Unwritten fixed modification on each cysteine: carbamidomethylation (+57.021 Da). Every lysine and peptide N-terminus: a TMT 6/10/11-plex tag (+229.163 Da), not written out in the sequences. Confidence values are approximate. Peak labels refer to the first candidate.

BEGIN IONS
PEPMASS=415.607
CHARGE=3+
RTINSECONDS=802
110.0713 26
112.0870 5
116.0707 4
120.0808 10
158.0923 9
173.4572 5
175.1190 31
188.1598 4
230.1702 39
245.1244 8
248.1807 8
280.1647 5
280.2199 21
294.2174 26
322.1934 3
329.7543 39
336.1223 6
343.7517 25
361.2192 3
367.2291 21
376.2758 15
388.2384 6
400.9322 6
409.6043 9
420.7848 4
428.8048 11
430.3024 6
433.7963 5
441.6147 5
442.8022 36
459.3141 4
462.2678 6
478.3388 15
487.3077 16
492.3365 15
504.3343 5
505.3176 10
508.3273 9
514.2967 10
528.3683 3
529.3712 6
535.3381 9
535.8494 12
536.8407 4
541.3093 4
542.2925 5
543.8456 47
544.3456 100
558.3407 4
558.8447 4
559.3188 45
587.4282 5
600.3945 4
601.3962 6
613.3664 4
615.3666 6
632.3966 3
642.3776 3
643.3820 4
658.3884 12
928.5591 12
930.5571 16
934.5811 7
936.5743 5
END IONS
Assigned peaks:
| m/z | ion |
|---|---|
| 175.1190 | y1 |
| 361.2192 | y3 |
| 462.2678 | y4 |
| 559.3188 | y5 |
| 280.1647 | y5++ |
| 658.3884 | y6 |
| 587.4282 | b1 |
| 294.2174 | b1++ |
| 343.7517 | b2++ |
| 442.8022 | b4++ |
| 492.3365 | b5++ |
| 535.8494 | b6++ |
| 158.0923 | y1-NH3 |
| 245.1244 | y2-NH3 |
| 541.3093 | y5-H2O |
| 542.2925 | y5-NH3 |
| 433.7963 | b4-H2O++ |
| 409.6043 | prec-H2O+++ |
| 112.0870 | Imm-R-NH3 |
| 230.1702 | tag ion |
Possible sequences:
* KVPTVSR	99%
Chemical formula: C50[13C]8H103N13[15N]2O14
Explained intensity: 37%
Bonds covered: 6 of 6
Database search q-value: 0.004
Protein's organism: Homo sapiens
Neutral mass: 1243.799 Da

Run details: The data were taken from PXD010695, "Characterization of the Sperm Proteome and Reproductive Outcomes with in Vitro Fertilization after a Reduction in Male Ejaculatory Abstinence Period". Taxon: Homo sapiens. Sperm proteins digested with trypsin; label-free LC-MS/MS proteomics and analysis of lysine modifications (trimethyl, butyryl, propionyl, malonyl). Recorded for this sample: material: sperm from semen; clinical group: normal. Proteins were digested with trypsin. Spectra were acquired by HCD fragmentation; the instrument was Orbitrap Fusion.